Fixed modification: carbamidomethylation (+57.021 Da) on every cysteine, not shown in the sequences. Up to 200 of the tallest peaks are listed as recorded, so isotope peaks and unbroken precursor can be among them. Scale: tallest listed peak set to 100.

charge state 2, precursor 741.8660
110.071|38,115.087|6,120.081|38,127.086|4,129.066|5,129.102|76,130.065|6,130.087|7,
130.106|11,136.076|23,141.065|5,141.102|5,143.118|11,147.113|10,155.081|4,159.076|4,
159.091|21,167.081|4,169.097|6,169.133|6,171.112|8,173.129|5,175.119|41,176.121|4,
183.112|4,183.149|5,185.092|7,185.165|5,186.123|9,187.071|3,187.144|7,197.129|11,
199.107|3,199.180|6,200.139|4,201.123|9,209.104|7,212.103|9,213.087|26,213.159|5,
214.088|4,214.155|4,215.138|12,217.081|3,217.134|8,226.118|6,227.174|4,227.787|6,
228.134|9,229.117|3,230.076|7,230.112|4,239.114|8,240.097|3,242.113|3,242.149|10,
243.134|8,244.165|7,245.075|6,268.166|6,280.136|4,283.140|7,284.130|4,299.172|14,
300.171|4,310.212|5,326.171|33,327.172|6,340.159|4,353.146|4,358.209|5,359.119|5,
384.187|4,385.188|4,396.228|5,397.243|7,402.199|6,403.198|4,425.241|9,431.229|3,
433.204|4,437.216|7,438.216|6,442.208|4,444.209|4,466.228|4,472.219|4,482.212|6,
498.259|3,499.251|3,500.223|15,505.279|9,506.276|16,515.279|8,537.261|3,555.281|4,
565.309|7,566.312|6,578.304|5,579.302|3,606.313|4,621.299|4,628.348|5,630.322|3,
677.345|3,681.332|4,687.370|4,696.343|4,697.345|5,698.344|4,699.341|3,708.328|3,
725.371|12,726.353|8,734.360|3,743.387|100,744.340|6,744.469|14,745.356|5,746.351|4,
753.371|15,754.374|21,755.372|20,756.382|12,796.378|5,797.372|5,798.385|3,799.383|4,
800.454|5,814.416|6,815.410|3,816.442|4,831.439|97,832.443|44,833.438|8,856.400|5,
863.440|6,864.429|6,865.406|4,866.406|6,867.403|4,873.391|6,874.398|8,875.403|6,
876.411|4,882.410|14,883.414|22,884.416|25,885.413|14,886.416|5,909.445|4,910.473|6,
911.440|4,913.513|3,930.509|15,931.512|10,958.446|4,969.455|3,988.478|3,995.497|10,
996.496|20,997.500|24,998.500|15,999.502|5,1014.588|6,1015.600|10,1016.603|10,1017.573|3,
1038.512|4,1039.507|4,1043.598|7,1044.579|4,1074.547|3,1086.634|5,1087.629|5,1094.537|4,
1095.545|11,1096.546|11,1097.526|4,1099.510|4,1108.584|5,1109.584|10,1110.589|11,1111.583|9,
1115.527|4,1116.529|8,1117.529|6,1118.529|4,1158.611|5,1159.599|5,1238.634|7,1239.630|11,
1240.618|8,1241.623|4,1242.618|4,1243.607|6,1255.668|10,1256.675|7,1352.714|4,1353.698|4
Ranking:
#1 KDEISVDSLDFSK: high, 90%
Calculated monoisotopic mass: 1481.7250 Da; Mass error: -5.1 ppm; Cleavages seen: 5 of 12; From protein: Serine/threonine-protein phosphatase 2A 55 kDa regulatory subunit B beta isoform (Ppp2r2b, Q6ZWR4); Order not fixed by the main ion series: K1-D2, V6-S12
Fragment assignments:
120.081: immonium F
997.500: y9
998.500: y9+i
1110.589: y10
1239.630: y11
147.113: y1
1111.583: y10+i
130.087: y1-NH3
226.118: b2-H2O
910.473: y8
856.400: b8-H2O
999.502: y9+2i
555.281: b5-H2O
499.251: y9²⁺

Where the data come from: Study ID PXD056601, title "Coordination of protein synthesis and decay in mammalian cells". Sampled organism(s): Mus musculus. The digesting enzyme was trypsin. For these measurements the instrument was Orbitrap Exploris 480 and fragmentation was done by HCD.